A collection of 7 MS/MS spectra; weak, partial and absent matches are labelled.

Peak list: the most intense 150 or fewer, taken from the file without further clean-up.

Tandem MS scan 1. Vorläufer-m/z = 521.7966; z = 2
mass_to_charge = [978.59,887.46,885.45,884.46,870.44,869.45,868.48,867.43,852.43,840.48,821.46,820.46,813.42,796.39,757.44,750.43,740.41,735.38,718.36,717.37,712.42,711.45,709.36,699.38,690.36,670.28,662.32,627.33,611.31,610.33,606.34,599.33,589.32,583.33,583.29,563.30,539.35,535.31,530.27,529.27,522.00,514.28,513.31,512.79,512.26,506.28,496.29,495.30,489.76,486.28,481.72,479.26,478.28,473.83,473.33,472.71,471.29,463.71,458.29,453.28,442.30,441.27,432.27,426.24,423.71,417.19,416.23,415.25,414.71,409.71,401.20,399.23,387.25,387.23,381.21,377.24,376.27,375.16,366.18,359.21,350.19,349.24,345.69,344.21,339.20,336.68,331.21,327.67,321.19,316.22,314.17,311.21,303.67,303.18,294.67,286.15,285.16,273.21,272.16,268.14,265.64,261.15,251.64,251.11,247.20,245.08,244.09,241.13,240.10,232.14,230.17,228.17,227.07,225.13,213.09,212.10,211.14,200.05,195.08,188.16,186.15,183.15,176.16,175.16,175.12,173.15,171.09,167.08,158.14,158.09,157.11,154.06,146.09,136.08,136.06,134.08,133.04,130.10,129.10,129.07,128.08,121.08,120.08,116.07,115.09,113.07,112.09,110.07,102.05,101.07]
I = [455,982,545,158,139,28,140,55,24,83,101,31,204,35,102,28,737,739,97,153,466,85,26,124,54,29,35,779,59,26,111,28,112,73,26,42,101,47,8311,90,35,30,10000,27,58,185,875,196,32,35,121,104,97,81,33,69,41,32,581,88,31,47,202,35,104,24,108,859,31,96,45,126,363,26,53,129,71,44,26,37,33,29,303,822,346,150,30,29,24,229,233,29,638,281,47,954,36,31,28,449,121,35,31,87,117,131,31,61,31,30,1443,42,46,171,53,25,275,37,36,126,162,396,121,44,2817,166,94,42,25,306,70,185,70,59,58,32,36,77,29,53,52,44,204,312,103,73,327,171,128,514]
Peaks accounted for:
101.07 immonium Q
112.09 immonium R-NH3
157.11 y1-H2O
158.09 y1-NH3
175.12 y1
183.15 internal PI-CO
211.14 internal PI
213.09 internal DP
230.17 tag ion
285.16 y2-H2O
286.15 y2-NH3
303.18 y2
316.22 a1
339.20 internal PIQ
344.21 b1
387.25 a2
399.23 y3-NH3
415.25 b2
495.30 y4-H2O
496.29 y4-NH3
512.26 b3-H2O
512.79 prec-H2O 2+
513.31 y4
530.27 b3
599.33 a4
610.33 y5-H2O
611.31 y5-NH3
627.33 b4
699.38 y6
712.42 a5
740.41 b5
840.48 a6
868.48 b6
Best match: (+229.16)-NADPIQR (good)
Calculated monoisotopic mass: 1041.5770 Da; Mass error: +1.6 ppm; Neutral mass: 1041.579 Da

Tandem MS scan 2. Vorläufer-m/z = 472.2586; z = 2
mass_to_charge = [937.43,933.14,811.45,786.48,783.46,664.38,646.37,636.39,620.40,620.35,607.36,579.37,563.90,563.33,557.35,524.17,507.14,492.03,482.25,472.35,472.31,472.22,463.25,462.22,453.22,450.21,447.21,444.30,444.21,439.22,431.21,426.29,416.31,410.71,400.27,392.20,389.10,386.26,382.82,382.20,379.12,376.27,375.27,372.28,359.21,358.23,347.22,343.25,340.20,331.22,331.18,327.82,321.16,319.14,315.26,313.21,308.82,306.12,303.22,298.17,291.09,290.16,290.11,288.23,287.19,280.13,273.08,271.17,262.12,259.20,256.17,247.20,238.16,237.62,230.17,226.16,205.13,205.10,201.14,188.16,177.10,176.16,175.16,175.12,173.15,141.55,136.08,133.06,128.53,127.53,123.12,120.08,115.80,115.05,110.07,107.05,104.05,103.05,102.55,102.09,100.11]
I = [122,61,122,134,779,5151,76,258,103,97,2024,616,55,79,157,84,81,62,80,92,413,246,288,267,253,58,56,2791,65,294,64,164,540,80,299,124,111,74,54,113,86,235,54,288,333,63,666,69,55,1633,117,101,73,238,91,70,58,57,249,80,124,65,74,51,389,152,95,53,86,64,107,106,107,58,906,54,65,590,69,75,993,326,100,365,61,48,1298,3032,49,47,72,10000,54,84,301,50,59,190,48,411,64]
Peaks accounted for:
115.05 y2-H2O
120.08 immonium F
133.06 y2
136.08 immonium Y
177.10 internal GF-CO
205.10 internal GF
230.17 tag ion
262.12 y3-H2O
280.13 y3
303.22 a1
319.14 y4-H2O
331.22 b1
416.31 a2
426.29 b2-H2O
444.30 b2
463.25 prec-H2O 2+
579.37 a3
607.36 b3
636.39 a4
646.37 b4-H2O
664.38 b4
783.46 a5
811.45 b5
Best match: (+229.16)-TLYGFGG (tentative)
Neutral mass: 942.503 Da

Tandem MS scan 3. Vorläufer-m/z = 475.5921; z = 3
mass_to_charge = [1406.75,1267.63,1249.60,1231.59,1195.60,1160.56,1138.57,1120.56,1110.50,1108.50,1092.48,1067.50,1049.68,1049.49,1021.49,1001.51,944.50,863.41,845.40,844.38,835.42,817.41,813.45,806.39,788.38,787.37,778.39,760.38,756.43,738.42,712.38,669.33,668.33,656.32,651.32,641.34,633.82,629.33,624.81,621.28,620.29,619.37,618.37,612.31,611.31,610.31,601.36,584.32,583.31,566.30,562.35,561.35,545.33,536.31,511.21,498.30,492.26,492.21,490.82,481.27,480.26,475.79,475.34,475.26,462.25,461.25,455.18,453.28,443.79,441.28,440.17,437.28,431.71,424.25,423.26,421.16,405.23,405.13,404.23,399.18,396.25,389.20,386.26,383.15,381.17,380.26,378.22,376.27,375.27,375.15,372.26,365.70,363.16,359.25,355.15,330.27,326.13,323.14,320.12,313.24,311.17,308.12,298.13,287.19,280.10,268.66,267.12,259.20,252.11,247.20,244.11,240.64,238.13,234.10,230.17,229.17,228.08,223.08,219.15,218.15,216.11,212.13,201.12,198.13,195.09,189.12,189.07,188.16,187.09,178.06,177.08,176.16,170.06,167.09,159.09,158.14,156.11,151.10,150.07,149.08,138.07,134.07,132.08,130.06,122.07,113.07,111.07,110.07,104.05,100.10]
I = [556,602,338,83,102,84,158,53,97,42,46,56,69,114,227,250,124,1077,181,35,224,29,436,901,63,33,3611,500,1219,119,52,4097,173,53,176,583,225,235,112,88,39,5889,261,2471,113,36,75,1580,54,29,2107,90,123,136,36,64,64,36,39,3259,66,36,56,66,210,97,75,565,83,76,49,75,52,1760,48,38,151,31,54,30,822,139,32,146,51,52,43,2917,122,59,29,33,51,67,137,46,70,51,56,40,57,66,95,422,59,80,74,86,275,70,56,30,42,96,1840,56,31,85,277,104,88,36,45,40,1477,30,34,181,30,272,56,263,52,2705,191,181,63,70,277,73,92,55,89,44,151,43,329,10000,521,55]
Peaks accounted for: no ion series assigned
Best match: unassigned
Neutral mass: 1423.754 Da

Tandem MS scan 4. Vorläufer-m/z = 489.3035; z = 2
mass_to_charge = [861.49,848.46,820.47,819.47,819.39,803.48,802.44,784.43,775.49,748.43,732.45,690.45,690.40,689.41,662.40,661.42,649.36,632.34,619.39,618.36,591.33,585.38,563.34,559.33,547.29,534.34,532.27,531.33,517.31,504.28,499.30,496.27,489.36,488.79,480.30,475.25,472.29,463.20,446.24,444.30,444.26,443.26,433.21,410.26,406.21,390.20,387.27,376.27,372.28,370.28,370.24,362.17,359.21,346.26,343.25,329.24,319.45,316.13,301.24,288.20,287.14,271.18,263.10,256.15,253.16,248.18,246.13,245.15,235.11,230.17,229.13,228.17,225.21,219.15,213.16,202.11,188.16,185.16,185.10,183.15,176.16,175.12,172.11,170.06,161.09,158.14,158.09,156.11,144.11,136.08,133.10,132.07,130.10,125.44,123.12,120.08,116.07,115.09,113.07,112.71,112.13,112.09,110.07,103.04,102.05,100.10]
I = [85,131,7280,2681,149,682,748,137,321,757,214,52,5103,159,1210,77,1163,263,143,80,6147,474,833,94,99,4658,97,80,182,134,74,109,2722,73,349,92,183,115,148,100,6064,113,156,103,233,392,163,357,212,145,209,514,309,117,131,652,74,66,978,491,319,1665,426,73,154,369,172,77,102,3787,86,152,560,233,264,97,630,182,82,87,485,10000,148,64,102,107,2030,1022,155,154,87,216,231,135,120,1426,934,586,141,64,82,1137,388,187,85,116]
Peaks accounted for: no ion series assigned
Best match: no reliable match
Neutral mass: 976.592 Da

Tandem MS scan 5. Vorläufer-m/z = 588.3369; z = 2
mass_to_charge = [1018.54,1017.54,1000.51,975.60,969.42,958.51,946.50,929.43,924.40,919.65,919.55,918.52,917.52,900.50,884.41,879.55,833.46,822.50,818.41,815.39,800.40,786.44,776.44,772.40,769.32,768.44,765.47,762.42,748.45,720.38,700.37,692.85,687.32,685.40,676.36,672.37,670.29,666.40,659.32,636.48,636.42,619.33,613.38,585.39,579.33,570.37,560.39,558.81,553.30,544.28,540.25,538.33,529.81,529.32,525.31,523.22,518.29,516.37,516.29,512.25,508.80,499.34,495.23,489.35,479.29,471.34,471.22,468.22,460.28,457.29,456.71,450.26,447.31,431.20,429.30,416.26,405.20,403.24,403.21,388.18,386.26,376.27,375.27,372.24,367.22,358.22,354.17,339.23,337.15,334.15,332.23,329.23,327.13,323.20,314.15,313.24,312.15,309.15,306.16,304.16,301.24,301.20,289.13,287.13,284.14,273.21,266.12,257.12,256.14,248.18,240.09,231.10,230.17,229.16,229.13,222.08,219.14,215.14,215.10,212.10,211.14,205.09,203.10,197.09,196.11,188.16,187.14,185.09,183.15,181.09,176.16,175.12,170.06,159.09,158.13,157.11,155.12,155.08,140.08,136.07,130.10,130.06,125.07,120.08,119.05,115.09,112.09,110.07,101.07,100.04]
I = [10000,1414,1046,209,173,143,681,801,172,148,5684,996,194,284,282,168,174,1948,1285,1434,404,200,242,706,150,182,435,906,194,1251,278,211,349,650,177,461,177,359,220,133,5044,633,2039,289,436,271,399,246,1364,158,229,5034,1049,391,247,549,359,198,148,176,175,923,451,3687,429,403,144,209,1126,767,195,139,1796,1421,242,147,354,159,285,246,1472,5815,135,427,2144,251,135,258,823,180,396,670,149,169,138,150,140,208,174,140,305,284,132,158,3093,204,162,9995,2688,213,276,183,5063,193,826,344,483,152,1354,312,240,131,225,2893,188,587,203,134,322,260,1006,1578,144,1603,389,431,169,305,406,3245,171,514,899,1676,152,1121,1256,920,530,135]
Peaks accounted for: no ion series assigned
Best match: no confident match
Neutral mass: 1174.659 Da

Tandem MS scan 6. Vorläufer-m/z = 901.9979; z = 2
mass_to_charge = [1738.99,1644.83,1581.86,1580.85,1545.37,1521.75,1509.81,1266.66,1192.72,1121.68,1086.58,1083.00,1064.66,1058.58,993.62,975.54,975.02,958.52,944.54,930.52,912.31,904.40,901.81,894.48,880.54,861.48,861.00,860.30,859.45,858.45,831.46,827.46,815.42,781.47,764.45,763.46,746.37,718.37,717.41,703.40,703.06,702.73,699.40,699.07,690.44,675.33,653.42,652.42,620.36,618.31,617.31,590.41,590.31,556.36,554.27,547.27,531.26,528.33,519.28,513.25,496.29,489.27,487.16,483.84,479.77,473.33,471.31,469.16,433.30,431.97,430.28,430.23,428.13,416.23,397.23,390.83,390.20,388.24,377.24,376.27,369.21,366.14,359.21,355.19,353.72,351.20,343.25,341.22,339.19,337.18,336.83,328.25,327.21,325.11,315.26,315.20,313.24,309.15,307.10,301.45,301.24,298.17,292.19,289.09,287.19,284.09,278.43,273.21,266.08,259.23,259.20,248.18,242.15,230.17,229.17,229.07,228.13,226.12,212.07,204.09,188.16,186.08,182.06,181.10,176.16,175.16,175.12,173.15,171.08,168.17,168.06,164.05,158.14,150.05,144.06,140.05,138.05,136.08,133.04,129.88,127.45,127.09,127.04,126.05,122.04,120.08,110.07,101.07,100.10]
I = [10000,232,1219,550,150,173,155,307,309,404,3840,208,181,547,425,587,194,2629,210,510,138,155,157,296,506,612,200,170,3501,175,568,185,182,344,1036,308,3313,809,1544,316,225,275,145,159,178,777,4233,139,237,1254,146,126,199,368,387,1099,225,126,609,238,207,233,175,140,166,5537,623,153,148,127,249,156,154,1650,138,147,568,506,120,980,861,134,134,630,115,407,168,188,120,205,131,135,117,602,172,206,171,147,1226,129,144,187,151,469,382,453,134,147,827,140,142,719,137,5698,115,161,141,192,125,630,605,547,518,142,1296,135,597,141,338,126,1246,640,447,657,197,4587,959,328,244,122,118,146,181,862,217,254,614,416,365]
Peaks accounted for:
101.07 immonium Q
230.17 tag ion
242.15 internal GAI
259.20 a1
287.19 b1
341.22 internal IVQ
376.27 y1
388.24 a2
416.23 b2
473.33 y2
519.28 a3
547.27 b3
556.36 y3-CH4SO
590.31 a4
618.31 b4
620.36 y3
653.42 y4-CH4SO
675.33 b5
699.40 y4-H2O
717.41 y4
718.37 a6
746.37 b6
781.47 y5-CH4SO
831.46 a7
859.45 b7
880.54 y6-CH4SO
930.52 a8
944.54 y6
958.52 b8
993.62 y7-CH4SO
1058.58 a9
1064.66 y8-CH4SO
1086.58 b9
1121.68 y9-CH4SO
1192.72 y10-CH4SO
Best match: (+229.16)-GEMAGAIVQPM(+15.99)PK(+229.16) (firm)
Calculated monoisotopic mass: 1801.9836 Da; Mass error: -1.3 ppm; Neutral mass: 1801.981 Da

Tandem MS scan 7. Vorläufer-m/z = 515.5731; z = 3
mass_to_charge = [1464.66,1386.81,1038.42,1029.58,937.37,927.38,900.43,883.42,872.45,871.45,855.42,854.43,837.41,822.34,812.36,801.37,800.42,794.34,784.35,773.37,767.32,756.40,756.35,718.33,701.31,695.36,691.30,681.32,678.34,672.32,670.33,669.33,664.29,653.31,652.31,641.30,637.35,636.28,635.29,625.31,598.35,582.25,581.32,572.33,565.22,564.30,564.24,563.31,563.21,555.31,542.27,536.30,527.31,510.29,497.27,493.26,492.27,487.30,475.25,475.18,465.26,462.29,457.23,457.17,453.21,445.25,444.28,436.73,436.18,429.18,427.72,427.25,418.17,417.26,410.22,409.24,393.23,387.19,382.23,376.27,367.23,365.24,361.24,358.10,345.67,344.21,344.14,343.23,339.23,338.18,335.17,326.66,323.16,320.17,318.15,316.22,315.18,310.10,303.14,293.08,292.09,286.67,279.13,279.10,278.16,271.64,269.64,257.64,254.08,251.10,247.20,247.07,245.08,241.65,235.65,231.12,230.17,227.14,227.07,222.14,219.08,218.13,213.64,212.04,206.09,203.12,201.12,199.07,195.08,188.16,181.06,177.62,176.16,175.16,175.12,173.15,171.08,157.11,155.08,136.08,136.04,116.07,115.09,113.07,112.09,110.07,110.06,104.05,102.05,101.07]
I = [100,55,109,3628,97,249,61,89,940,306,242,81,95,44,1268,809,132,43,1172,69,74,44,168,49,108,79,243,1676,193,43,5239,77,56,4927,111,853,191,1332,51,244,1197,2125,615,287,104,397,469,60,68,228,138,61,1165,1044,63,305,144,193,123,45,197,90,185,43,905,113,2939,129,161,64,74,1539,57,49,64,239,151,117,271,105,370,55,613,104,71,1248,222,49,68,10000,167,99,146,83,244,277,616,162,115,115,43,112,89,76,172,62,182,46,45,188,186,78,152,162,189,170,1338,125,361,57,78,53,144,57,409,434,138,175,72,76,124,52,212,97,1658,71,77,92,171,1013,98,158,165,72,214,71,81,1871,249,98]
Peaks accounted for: no ion series assigned
Best match: unassigned
Neutral mass: 1543.697 Da

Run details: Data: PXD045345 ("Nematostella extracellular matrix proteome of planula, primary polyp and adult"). Species sampled: Nematostella vectensis. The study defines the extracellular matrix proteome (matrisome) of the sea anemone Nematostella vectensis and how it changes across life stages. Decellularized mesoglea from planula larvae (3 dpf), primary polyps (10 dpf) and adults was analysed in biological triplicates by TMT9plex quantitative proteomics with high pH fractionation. Mesoglea decellularized with N-lauryl-sarcosinate and water washes; proteins solubilized in 1 M DTT at 90 °C, TCA precipitated, SP3 trypsin digestion, TMT10plex labelling pooled as TMT9plex, offline high pH RP fractionation, LC-MS/MS on Q Exactive. Protease: trypsin. Acquisition instrument: Q Exactive.